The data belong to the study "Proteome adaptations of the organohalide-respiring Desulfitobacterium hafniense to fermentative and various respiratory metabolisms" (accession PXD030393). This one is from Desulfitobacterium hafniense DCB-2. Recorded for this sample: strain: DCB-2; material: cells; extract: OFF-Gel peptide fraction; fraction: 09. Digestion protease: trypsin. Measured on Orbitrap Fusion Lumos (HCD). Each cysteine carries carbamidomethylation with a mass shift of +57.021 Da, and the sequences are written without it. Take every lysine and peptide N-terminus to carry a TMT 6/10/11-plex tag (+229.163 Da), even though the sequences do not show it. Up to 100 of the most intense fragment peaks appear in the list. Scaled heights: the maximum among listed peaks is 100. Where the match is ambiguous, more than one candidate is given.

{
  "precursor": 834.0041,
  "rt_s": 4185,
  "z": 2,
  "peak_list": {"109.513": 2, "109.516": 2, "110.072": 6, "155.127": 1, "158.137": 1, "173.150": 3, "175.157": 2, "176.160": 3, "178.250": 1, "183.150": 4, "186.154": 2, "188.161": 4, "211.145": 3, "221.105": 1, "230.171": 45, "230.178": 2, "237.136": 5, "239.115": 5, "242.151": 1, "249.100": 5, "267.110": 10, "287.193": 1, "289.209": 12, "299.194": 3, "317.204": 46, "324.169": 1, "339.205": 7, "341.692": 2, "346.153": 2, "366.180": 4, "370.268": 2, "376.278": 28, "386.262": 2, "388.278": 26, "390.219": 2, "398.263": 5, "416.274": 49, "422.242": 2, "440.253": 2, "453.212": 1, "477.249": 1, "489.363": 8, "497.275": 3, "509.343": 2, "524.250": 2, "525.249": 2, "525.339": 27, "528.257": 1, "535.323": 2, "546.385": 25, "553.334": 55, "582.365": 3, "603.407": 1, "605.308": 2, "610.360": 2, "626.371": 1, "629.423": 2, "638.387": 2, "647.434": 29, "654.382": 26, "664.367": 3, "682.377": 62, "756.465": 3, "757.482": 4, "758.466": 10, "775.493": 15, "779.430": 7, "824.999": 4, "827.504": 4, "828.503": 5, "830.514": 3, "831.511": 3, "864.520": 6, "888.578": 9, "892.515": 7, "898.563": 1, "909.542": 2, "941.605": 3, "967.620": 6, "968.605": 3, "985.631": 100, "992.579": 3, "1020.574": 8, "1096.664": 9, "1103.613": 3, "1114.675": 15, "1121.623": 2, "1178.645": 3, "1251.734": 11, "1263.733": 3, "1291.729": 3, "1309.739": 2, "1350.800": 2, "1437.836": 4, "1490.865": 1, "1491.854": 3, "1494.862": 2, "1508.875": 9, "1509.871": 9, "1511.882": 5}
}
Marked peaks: 985.631 -> y7 | 682.377 -> b4 | 553.334 -> b3 | 416.274 -> b2 | 317.204 -> b1 | 230.171 -> intact tag | 647.434 -> y4 | 376.278 -> y1 | 525.339 -> a3 | 388.278 -> a2 | 654.382 -> a4 | 546.385 -> y3 | 775.493 -> y5 | 1114.675 -> y8 | 289.209 -> a1 | 1251.734 -> y9 | 758.466 -> y5-NH3 | 267.110 -> int HE | 1096.664 -> y8-H2O | 888.578 -> y6 | 1020.574 -> b7 | 489.363 -> y2 | 892.515 -> b6 | 339.205 -> int PLQ | 779.430 -> b5 | 110.072 -> imm. H | 967.620 -> y7-H2O | 864.520 -> a6 | 398.263 -> b2-H2O | 249.100 -> int HE-H2O | 239.115 -> int HE-CO | 237.136 -> int VH | 366.180 -> int VHE | 183.150 -> int PL-CO | 757.482 -> y5-H2O | 824.999 -> prec-H2O²⁺ | 1178.645 -> b9 | 1291.729 -> b10 | 992.579 -> a7 | 968.605 -> y7-NH3 | 211.145 -> int PL | 497.275 -> int PLQTG | 1263.733 -> a10 | 1103.613 -> b8-H2O | 664.367 -> b4-H2O | 629.423 -> y4-H2O | 390.219 -> b5²⁺ | 535.323 -> b3-H2O | 610.360 -> int PLQTGL | 1121.623 -> b8 | 1350.800 -> y10 | 440.253 -> int PLQT | 242.151 -> int LQ | 477.249 -> int HEPL | 626.371 -> y9²⁺
Candidates, best first:
* SVHEPLQTGLK - 99%
Modified residues: only the fixed ones
Molecular formula: C69[13C]8H129N17[15N]2O21
Theoretical neutral mass: 1665.9820 Da
Matched intensity: 86%
Backbone bonds with an ion: 10 of 10
From protein: ATP synthase subunit alpha (atpA, B8FZ36)
Protein positions: 141-151
Species: Desulfitobacterium hafniense
Measured neutral mass: 1665.994 Da